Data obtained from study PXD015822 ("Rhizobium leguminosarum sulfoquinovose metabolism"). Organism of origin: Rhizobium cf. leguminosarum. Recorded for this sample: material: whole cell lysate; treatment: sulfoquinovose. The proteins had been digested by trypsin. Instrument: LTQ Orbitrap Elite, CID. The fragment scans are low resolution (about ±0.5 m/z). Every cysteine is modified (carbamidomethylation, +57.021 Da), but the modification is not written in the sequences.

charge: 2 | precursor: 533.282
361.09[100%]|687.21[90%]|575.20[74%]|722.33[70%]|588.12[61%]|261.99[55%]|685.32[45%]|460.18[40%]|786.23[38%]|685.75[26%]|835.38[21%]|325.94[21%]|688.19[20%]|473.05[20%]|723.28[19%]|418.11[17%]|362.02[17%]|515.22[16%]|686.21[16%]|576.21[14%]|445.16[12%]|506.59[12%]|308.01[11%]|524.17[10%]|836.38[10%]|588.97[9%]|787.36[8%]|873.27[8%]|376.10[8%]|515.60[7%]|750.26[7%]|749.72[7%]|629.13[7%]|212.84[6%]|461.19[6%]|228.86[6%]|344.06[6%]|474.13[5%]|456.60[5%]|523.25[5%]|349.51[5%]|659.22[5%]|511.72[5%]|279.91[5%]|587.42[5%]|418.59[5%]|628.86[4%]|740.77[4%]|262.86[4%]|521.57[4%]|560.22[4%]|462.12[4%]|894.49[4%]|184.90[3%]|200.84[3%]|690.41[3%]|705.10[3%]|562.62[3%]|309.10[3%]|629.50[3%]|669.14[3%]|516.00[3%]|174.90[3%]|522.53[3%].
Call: ETIFDVVSR
Confidence: confident, 99%
Chemical formula: C47H76N12O16
Theoretical neutral mass: 1064.5502 Da
Explained intensity: 72%
Backbone bonds with an ion: 7 of 8
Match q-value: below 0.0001
Matched peaks: 174.90 y1, 261.99 y2, 325.94 b3-H2O, 361.09 y3, 362.02 y3 13C, 418.11 y7^2, 460.18 y4, 461.19 y4 13C, 473.05 b4-H2O, 474.13 b4-H2O 13C, 524.17 parent-H2O^2, 575.20 y5, 576.21 y5 13C, 588.12 b5-H2O, 588.97 b5-H2O 13C, 687.21 b6-H2O, 688.19 b6-H2O 13C, 722.33 y6, 723.28 y6 13C, 786.23 b7-H2O, 787.36 b7-H2O 13C, 835.38 y7, 836.38 y7 13C, 873.27 b8-H2O